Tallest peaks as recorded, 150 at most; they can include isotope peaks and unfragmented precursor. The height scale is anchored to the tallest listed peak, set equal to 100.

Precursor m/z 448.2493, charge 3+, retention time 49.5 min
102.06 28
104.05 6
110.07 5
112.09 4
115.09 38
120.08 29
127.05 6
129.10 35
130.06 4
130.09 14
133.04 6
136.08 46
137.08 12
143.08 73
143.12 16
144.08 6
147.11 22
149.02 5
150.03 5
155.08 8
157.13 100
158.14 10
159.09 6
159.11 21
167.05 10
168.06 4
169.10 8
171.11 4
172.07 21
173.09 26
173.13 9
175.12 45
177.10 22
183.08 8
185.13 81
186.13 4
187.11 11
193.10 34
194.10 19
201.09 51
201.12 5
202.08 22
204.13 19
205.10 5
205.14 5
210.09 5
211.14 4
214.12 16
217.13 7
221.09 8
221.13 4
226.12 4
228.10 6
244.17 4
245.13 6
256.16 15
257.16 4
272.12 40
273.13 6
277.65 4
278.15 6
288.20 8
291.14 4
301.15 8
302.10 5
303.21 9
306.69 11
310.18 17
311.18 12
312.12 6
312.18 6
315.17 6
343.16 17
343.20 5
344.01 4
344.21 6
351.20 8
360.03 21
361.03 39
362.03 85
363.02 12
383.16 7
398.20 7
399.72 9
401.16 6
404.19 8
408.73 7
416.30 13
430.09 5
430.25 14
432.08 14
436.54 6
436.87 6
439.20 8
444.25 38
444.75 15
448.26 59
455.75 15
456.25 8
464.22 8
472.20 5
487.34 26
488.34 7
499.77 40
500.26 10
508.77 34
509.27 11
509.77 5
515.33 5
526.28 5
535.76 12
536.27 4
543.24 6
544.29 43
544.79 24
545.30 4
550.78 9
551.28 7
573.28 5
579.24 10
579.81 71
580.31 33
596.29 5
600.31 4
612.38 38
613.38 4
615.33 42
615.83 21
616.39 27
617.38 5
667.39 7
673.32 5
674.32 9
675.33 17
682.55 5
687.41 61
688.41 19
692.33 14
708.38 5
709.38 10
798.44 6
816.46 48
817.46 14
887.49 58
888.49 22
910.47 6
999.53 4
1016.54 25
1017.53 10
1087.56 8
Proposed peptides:
- LAAAEAEAEALKR (prob. 99%)
Modifications: none
Elemental formula: C57H99N17O20
Monoisotopic mass: 1341.7252 Da
Mass error: +0.6 ppm
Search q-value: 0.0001
Order taken from the database: A8-E9
Marked peaks: 175.12 [y1], 303.21 [y2], 416.30 [y3], 487.34 [y4], 244.17 [y4^2+], 687.41 [y6], 344.21 [y6^2+], 816.46 [y7], 408.73 [y7^2+], 887.49 [y8], 444.25 [y8^2+], 1016.54 [y9], 508.77 [y9^2+], 1087.56 [y10], 544.29 [y10^2+], 579.81 [y11^2+], 615.33 [y12^2+], 185.13 [b2], 256.16 [b3], 798.44 [y7-H2O], 399.72 [y7-H2O^2+], 499.77 [y9-H2O^2+], 157.13 [a2], 115.09 [internal AA-CO], 143.08 [internal AA], 173.09 [internal AE-CO], 183.08 [internal AE-H2O], 201.09 [internal AE], 214.12 [internal AAA], 272.12 [internal AAE], 343.16 [internal AAAE], 401.16 [internal AEAE], 102.06 [E immonium], 112.09 [R-NH3 immonium], 144.08 [internal AA isotope], 158.14 [a2 isotope], 186.13 [b2 isotope], 273.13 [internal AAE isotope], 444.75 [y8^2+ isotope], 488.34 [y4 isotope], 500.26 [y9-H2O^2+ isotope], 509.27 [y9^2+ isotope], 509.77 [y9^2+ 2nd isotope], 544.79 [y10^2+ isotope], 545.30 [y10^2+ 2nd isotope], 580.31 [y11^2+ isotope], 615.83 [y12^2+ isotope], 688.41 [y6 isotope], 817.46 [y7 isotope], 888.49 [y8 isotope]

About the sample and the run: Organism: Marchantia polymorpha. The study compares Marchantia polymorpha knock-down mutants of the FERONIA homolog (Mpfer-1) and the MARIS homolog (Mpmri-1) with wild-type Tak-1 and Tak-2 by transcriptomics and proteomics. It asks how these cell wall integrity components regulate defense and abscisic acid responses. Conditions of this sample: run type: fraction series; material: thallus with rhizoids; pooled conditions: Tak-1, Tak-2, Mpfer-1, Mpmri-1; extract: strong cation exchange fractionation; fraction: SCX fraction 7. Cleaved with trypsin. Acquired on Q Exactive Plus with HCD.